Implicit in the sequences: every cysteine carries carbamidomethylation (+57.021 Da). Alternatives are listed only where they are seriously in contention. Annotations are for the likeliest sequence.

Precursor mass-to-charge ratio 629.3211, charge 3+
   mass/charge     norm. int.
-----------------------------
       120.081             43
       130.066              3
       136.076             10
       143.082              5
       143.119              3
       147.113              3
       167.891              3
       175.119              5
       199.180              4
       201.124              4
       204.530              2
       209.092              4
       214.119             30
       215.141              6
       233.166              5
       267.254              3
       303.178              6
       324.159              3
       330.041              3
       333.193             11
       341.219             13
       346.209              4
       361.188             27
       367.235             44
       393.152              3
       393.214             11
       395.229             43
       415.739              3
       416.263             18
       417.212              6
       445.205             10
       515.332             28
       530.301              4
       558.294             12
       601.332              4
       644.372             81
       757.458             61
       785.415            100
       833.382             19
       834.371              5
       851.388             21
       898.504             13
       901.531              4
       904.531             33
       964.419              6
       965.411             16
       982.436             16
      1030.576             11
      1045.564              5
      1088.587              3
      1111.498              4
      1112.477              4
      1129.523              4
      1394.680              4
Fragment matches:
* 175.12 = y(1)
* 303.18 = y(2)
* 416.26 = y(3)
* 515.33 = y(4)
* 644.37 = y(5)
* 757.46 = y(6)
* 904.53 = y(7)
* 851.39 = b(8)
* 982.44 = b(9)
* 209.09 = b(2)-NH3
* 833.38 = b(8)-H2O
* 834.37 = b(8)-NH3
* 964.42 = b(9)-H2O
* 965.41 = b(9)-NH3
* 1111.50 = b(10)-H2O
* 1112.48 = b(10)-NH3
* 324.16 = int PPE
* 341.22 = int VLQ
* 120.08 = immonium F
Proposed sequence: QPPPETSNMFIEVLQR, probability 99%
Mods: none; Calculated mass: 1884.9404 Da; Error: +0.6 ppm; Share of listed intensity explained: 48%; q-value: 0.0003; Neutral mass: 1884.941 Da; Order not fixed by the main ion series: Q1-N8

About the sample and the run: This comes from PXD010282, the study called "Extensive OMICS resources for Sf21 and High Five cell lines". Organisms in this study: Spodoptera frugiperda and Trichoplusia ni. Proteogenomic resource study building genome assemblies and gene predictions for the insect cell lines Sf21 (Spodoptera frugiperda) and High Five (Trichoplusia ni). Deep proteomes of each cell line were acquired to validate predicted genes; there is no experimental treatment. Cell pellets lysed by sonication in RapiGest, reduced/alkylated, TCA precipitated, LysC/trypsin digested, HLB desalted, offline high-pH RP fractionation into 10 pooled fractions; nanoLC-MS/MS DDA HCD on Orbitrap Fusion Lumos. Sample conditions: strain: High Five; material: cells; extract: tryptic peptides, high pH reversed-phase prefractionated; method: MaxQuant Andromeda peak list, HCD FTMS. The protease used was trypsin. Charge deconvolution was applied to those fragments whose charge was readable.